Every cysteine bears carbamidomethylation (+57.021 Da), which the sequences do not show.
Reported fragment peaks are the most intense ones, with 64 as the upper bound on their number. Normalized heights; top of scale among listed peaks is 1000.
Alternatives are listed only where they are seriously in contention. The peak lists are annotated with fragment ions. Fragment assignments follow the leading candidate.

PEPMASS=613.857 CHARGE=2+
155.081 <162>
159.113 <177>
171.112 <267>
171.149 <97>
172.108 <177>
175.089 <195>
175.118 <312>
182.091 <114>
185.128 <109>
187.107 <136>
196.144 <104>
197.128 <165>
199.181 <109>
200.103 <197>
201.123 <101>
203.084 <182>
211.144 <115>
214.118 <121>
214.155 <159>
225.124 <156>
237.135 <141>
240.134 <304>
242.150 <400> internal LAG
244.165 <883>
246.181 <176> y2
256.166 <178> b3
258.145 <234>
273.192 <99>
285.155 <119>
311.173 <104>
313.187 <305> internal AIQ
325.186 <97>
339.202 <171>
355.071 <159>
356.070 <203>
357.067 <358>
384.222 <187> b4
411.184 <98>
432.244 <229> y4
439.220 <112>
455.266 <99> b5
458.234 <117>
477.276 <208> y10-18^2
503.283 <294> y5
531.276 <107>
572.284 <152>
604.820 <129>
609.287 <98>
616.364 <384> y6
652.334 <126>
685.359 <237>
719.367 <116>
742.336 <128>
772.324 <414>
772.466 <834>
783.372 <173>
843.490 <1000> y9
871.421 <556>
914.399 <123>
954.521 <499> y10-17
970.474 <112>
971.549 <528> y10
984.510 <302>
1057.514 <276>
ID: AAIQAGVLAGEVK
How sure: 0.99
Modified residues: none
Calculated mass: 1225.7030 Da
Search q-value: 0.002
Organism: Aquifex aeolicus
Peptide ends: one end was not made by the enzyme

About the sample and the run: The sample was sourced from Aquifex aeolicus. Digestion protease: trypsin. Mass spectrometer Q Exactive, fragmentation HCD.